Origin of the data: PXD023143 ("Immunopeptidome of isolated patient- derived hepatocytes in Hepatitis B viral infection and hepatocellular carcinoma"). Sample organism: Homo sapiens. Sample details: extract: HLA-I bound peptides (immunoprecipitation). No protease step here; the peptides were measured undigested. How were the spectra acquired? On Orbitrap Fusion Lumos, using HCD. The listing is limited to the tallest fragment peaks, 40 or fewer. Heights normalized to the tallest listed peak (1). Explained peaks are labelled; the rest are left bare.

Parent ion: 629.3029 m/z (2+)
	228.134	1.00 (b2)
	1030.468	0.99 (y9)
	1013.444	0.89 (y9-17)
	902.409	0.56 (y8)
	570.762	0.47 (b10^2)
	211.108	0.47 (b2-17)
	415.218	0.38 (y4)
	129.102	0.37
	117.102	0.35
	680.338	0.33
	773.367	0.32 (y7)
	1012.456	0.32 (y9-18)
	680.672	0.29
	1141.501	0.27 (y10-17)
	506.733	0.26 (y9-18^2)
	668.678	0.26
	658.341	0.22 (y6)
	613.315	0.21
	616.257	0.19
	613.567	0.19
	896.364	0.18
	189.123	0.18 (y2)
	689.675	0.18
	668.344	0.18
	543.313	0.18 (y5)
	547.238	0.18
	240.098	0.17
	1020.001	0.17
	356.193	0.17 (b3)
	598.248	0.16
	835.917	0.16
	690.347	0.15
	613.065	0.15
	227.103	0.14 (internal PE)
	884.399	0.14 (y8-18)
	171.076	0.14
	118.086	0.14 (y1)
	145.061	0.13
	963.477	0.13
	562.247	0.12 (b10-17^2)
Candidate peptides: {"VQQEDDKPEAV": "99%"}
Modifications: none
Formula: C52H84N14O22
Precursor mass error: +2.2 ppm
Bond coverage: 8 of 10
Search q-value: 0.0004
Source protein: Adenylate kinase 4, mitochondrial (AK4, P27144)
Residues: 157-167
Neutral mass: 1256.591 Da